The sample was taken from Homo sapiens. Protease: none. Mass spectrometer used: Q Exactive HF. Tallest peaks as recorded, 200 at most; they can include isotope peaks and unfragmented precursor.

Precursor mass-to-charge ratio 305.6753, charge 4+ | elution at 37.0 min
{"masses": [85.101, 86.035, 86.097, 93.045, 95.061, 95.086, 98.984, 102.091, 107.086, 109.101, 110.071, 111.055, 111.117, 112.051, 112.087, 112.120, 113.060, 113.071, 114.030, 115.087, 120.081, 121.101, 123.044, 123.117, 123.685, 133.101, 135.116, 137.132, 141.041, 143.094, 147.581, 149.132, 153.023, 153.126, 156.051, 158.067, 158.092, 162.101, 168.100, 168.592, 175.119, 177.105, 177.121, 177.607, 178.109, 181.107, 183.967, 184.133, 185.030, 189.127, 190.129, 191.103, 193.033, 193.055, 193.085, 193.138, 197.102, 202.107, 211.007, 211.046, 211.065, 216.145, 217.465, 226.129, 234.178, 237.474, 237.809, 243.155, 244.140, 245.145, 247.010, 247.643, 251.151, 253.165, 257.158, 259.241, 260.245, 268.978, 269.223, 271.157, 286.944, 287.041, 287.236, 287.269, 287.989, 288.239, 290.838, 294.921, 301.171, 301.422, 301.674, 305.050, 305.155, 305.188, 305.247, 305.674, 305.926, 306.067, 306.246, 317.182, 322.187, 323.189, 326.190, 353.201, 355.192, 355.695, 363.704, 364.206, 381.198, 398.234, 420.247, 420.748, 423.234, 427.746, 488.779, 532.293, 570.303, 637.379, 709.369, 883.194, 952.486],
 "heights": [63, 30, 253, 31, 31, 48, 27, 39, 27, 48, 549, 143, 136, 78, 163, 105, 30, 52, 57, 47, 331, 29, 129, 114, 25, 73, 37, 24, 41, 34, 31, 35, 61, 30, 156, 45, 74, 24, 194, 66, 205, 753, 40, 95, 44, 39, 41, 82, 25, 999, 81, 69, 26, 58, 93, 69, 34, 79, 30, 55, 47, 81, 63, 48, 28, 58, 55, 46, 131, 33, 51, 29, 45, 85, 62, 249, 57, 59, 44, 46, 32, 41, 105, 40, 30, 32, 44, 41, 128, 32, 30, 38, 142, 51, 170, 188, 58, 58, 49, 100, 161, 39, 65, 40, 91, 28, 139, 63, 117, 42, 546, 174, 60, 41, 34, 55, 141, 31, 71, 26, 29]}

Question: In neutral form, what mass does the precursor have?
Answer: By the relation M = (m/z − 1.00728) × 4, M is 1218.672 Da.

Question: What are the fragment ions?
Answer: 110.071 (Imm-H), 420.247 (y6++), 120.081 (Imm-F), 86.097 (Imm-L/I), 175.119 (y1), 305.674 (precursor++++), 420.748 (y6++ M+1), 112.087 (Imm-R-NH3), 322.187 (y2), 570.303 (y4), 363.704 (y5++), 244.140 (b2), 301.171 (precursor-H2O++++), 381.198 (b3), 317.182 (b5-NH3++), 216.145 (a2), 158.092 (y1-NH3), 191.103 (b3++), 326.190 (y7+++), 364.206 (y5++ M+1), 217.465 (b5+++), 423.234 (y3), 305.926 (precursor++++ M+1), 532.293 (y8++), 226.129 (b2-H2O), 353.201 (a3), 323.189 (y2 M+1), 488.779 (y7++), 245.145 (b2 M+1), 301.422 (precursor-NH3++++), 301.674 (precursor-NH3++++ M+1), 247.643 (b4++)

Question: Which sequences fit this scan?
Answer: {"RSHLRFTFR": 0.99}